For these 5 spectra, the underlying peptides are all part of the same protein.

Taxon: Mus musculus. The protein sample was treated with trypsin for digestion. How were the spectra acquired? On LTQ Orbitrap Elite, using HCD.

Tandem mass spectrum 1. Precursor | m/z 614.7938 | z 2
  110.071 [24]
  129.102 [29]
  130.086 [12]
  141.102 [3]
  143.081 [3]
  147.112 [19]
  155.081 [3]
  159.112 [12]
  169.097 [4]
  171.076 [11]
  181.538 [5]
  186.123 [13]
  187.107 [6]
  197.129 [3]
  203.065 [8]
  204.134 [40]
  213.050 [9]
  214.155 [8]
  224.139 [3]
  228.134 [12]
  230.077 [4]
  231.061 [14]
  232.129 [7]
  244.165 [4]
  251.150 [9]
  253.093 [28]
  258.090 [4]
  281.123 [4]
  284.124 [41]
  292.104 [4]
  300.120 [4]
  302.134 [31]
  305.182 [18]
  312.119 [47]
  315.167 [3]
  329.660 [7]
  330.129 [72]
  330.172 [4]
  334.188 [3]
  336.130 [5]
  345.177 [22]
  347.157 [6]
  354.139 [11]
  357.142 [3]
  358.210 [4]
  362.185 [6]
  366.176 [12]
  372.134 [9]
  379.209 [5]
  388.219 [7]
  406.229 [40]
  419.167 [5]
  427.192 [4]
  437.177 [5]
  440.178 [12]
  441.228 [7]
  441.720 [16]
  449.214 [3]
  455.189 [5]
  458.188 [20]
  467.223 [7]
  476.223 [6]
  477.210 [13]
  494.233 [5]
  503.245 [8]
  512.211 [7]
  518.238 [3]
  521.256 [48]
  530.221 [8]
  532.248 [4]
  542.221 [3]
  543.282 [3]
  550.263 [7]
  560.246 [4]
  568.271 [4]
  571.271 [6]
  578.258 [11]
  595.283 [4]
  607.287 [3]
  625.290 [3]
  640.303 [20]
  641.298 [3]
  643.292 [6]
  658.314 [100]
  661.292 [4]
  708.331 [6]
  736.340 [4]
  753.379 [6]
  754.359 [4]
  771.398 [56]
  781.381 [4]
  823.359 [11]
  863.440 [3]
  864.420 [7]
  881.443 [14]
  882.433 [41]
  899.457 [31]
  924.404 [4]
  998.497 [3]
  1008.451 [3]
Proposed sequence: [Formyl]-DSVQIHDTTGK
Est. probability: 90%
Interpreted peaks:
  147.112 y1
  204.134 y2
  305.182 y3
  406.229 y4
  521.256 y5
  658.314 y6
  329.660 y6(2+)
  771.398 y7
  899.457 y8
  543.282 y10(2+)
  231.061 b2
  330.129 b3
  458.188 b4
  571.271 b5
  708.331 b6
  823.359 b7
  924.404 b8
  129.102 y1-H2O
  130.086 y1-NH3
  186.123 y2-H2O
  187.107 y2-NH3
  388.219 y4-H2O
  503.245 y5-H2O
  640.303 y6-H2O
  881.443 y8-H2O
  882.433 y8-NH3
  441.228 y8-H2O(2+)
  441.720 y8-NH3(2+)
  213.050 b2-H2O
  312.119 b3-H2O
  440.178 b4-H2O
  203.065 a2
  302.134 a3
  228.134 internal-VQ
  251.150 internal-IH
  253.093 internal-HD
  315.167 internal-SVQ
  336.130 internal-HDT-H2O
  354.139 internal-HDT
  366.176 internal-IHD
  379.209 internal-QIH
  455.189 internal-HDTT
  467.223 internal-IHDT
  494.233 internal-QIHD
  110.071 immonium H

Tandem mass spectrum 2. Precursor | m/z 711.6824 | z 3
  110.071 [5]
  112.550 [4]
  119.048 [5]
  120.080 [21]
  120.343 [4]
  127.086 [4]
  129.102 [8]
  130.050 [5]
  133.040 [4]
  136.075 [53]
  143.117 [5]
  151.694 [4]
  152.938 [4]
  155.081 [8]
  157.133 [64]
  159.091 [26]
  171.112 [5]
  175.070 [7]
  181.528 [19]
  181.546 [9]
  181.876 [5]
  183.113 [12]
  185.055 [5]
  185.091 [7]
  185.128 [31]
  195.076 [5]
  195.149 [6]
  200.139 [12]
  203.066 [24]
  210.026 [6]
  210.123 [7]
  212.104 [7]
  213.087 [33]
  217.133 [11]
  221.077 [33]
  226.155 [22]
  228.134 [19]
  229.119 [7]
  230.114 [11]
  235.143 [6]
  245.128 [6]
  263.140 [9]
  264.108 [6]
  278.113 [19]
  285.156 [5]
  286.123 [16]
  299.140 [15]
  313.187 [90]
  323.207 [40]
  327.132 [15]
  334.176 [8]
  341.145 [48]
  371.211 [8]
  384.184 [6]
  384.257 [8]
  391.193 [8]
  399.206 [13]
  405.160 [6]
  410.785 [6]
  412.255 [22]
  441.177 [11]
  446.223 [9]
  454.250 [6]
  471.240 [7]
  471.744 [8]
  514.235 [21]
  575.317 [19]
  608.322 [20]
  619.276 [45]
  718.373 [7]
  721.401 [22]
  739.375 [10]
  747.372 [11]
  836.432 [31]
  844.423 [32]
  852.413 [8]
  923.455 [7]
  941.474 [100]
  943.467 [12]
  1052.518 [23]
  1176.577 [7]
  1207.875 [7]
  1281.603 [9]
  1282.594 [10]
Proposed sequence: AIQVYYNPDQPPKPGMIDS
Est. probability: 99%
Interpreted peaks:
  221.077 y2
  619.276 y6
  747.372 y7
  844.423 y8
  941.474 y9
  471.240 y9(2+)
  1281.603 y12
  185.128 b2
  313.187 b3
  412.255 b4
  575.317 b5
  203.066 y2-H2O
  923.455 y9-H2O
  1052.518 y10-NH3
  157.133 a2
  384.257 a4
  127.086 internal-PG-CO
  155.081 internal-PG
  185.091 internal-PD-CO
  200.139 internal-QV-CO
  212.104 internal-NP
  213.087 internal-PD
  226.155 internal-PK
  228.134 internal-QV
  229.119 internal-ID
  235.143 internal-VY-CO
  263.140 internal-VY
  278.113 internal-YN
  286.123 internal-PGM
  299.140 internal-YY-CO
  323.207 internal-PPK
  327.132 internal-YY
  341.145 internal-PDQ
  399.206 internal-PGMI
  441.177 internal-YYN
  514.235 internal-PGMID
  608.322 internal-PPKPGM
  136.075 immonium Y
  471.744 y9(2+) 13C

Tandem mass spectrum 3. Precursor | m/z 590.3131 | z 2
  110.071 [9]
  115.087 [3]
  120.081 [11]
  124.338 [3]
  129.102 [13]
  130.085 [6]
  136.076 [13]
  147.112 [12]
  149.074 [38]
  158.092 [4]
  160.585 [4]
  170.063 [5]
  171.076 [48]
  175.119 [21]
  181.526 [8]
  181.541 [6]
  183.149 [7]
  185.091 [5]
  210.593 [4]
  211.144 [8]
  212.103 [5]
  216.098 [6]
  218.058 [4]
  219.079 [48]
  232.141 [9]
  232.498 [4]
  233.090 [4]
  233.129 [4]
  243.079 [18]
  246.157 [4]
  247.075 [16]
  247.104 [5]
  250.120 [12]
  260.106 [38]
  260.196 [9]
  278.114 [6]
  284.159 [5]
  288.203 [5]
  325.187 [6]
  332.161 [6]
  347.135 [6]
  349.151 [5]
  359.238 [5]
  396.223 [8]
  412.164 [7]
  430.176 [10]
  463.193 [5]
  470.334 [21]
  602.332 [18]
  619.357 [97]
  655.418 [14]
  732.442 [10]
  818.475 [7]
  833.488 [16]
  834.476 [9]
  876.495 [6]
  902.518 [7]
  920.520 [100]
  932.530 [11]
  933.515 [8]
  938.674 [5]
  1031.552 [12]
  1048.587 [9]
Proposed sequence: MQSTIPYALR
Est. probability: 99%
Interpreted peaks:
  175.119 y1
  288.203 y2
  359.238 y3
  619.357 y5
  732.442 y6
  833.488 y7
  920.520 y8
  1048.587 y9
  260.106 b2
  347.135 b3
  158.092 y1-NH3
  602.332 y5-NH3
  902.518 y8-H2O
  1031.552 y9-NH3
  243.079 b2-NH3
  430.176 b4-H2O
  183.149 internal-IP-CO
  211.144 internal-IP
  216.098 internal-QS
  332.161 internal-PYA
  136.076 immonium Y

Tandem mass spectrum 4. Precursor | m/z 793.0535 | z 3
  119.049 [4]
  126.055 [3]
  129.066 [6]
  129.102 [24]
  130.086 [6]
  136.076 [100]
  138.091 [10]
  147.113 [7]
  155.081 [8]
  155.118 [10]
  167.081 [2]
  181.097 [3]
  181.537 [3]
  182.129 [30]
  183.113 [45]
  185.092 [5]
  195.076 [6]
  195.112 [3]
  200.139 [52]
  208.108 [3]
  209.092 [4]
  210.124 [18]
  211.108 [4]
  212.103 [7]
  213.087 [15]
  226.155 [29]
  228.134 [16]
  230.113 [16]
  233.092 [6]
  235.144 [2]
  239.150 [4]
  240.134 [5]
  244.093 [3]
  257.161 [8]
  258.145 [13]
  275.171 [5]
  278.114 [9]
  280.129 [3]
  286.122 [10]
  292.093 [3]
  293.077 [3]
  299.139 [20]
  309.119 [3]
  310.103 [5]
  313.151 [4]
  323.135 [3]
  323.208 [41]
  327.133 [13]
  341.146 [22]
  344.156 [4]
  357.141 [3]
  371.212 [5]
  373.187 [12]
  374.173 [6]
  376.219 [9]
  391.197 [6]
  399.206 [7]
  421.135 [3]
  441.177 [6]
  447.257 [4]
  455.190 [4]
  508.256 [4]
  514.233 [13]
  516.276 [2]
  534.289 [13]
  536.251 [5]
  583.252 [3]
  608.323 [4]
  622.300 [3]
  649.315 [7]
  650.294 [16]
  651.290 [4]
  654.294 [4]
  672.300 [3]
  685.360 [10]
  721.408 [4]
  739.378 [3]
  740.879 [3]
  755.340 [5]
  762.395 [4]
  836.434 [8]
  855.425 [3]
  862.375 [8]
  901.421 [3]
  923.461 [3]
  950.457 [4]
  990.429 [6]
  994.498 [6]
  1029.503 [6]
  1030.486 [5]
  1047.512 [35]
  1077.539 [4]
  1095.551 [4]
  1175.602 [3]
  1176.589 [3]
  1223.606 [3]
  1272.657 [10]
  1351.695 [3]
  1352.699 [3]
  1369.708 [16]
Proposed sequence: QVYYNPDQPPKPGMIDSATQK
Est. probability: 99%
Interpreted peaks:
  147.113 y1
  275.171 y2
  138.091 y2(2+)
  376.219 y3
  447.257 y4
  534.289 y5
  649.315 y6
  762.395 y7
  950.457 y9
  1047.512 y10
  1175.602 y11
  1272.657 y12
  1369.708 y13
  685.360 y13(2+)
  855.425 y16(2+)
  228.134 b2
  391.197 b3
  129.102 y1-H2O
  130.086 y1-NH3
  257.161 y2-H2O
  258.145 y2-NH3
  516.276 y5-H2O
  1029.503 y10-H2O
  1030.486 y10-NH3
  1351.695 y13-H2O
  1352.699 y13-NH3
  740.879 y14-NH3(2+)
  210.124 b2-H2O
  211.108 b2-NH3
  373.187 b3-H2O
  374.173 b3-NH3
  536.251 b4-H2O
  650.294 b5-H2O
  862.375 b7-H2O
  990.429 b8-H2O
  200.139 a2
  155.081 internal-PG
  185.092 internal-PD-CO
  195.112 internal-PP
  212.103 internal-NP
  213.087 internal-PD
  226.155 internal-PK
  230.113 internal-TQ
  244.093 internal-DQ
  278.114 internal-YN
  286.122 internal-PGM
  299.139 internal-YY-CO
  323.208 internal-PPK
  327.133 internal-YY
  341.146 internal-PDQ
  399.206 internal-PGMI
  441.177 internal-YYN
  455.190 internal-NPDQ
  514.233 internal-PGMID
  608.323 internal-PPKPGM
  136.076 immonium Y

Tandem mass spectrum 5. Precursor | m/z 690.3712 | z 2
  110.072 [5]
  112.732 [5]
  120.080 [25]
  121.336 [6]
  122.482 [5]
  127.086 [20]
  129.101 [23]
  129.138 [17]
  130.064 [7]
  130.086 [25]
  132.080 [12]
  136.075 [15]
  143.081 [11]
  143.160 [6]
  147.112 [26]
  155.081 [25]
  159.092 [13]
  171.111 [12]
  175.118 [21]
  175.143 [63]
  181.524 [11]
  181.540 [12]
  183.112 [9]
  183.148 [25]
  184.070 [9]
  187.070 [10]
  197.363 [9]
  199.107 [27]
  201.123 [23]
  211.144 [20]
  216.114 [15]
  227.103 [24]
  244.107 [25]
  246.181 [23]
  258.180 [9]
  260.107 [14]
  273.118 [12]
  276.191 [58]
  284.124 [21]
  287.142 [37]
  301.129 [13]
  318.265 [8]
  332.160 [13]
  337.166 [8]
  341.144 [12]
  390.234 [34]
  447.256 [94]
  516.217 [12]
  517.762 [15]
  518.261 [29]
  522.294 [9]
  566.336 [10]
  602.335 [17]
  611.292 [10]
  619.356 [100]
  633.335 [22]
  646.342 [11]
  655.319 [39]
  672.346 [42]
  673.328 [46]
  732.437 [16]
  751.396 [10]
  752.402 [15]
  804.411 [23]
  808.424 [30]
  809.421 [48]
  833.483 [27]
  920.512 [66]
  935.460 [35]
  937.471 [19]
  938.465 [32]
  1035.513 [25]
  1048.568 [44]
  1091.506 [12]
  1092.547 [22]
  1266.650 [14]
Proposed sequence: ISMQSTIPYALR
Est. probability: 99%
Interpreted peaks:
  175.118 y1
  522.294 y4
  619.356 y5
  732.437 y6
  833.483 y7
  920.512 y8
  1048.568 y9
  1266.650 y11
  201.123 b2
  332.160 b3
  1092.547 b10
  602.335 y5-NH3
  183.112 b2-H2O
  136.075 immonium Y

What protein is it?
Fibrinogen gamma chain (Fgg, Q8VCM7).

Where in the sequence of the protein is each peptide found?
AIQVYYNPDQPPKPGMIDS (88-106), QVYYNPDQPPKPGMIDSATQK (90-110), DSVQIHDTTGK (166-176), ISMQSTIPYALR (261-272), MQSTIPYALR (263-272).

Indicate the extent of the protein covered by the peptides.
The coverage comes to 46 of 436 residues, or 11%.